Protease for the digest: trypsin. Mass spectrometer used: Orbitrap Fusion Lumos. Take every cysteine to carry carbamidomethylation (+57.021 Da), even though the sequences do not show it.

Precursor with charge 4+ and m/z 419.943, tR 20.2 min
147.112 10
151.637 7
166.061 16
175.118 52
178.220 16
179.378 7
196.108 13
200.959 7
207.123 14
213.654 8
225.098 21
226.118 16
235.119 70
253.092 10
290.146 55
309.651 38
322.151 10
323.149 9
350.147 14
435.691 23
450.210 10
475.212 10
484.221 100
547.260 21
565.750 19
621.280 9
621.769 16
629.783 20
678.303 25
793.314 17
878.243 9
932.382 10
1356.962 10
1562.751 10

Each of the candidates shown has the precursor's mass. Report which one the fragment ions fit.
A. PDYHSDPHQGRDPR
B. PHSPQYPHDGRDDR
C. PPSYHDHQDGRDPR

Option B. Matched b and y ions by option: 1 for A, 12 for B and 1 for C.

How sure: confident
Identified fragments: y1 +R = 175.118, y2 +D = 290.146, y5²⁺ +GRD = 309.651, y7²⁺ +HD = 435.691, y8²⁺ +P = 484.221, y8³⁺ = 323.149, y9²⁺ +Y = 565.750, y10²⁺ +Q = 629.783, y11²⁺ +P = 678.303, b2 +PH = 235.119, b3 +S = 322.151, b5 +PQ = 547.260, y8-H2O²⁺ = 475.212, a2 = 207.123, HS internal = 225.098, PQ internal = 226.118, HD internal = 253.092, PHD internal = 350.147, HSPQ internal = 450.210